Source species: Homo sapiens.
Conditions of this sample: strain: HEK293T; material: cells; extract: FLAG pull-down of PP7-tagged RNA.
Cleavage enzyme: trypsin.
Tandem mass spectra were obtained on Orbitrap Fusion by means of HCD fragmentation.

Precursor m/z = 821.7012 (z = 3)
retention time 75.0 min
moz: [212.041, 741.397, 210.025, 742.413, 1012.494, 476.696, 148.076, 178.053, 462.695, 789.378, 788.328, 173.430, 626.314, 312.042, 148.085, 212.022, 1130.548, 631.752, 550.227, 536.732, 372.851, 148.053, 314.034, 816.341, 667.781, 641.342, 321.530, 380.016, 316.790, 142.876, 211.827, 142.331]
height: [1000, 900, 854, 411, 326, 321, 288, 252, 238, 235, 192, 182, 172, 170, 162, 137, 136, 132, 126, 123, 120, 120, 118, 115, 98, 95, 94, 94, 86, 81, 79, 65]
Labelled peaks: 476.70 is b7 2+; 550.23 is b8 2+; 626.31 is y6; 788.33 is b13 2+; 789.38 is y7; 1130.55 is y11
Top hit: TR(+10)EEEC(cam)HFYAGGQVYPGEASR(+10) (0.90)
Precursor error: -0.3 ppm; Matched intensity: 16%; Backbone bonds with an ion: 6 of 20; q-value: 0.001; Protein match: Peroxiredoxin-4 (PRDX4, Q13162); Location: 46-66; Precursor neutral mass: 2462.082 Da; Residues whose order the peaks leave open: T1-H7, Y9-A10, G11-Q13, P16-R21